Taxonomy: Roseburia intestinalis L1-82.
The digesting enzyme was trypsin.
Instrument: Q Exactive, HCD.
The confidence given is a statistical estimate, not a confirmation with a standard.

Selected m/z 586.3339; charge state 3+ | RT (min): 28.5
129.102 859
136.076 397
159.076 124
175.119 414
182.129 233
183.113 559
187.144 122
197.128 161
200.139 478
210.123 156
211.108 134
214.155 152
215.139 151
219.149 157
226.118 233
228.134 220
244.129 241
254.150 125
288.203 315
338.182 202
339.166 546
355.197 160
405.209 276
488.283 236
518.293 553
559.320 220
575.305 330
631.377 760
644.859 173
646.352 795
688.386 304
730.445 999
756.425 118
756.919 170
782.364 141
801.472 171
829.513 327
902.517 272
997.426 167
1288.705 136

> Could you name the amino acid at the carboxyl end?
Arginine, symbol R.

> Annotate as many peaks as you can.
730.445 y6
631.377 y5
518.293 y4
339.166 b3-NH3
200.139 a2
175.119 y1
829.513 y7
405.209 y3
244.129 int DK
228.134 b2
338.182 b3-H2O
644.859 y11²⁺
756.919 y13-NH3²⁺
197.128 int LT-H2O
210.123 b2-H2O
215.139 int LT
782.364 b7-H2O
1288.705 y11
211.108 b2-NH3
187.144 int LT-CO
756.425 y13-H2O²⁺

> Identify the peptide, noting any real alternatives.
* QVQISEDKVVILTER (99%)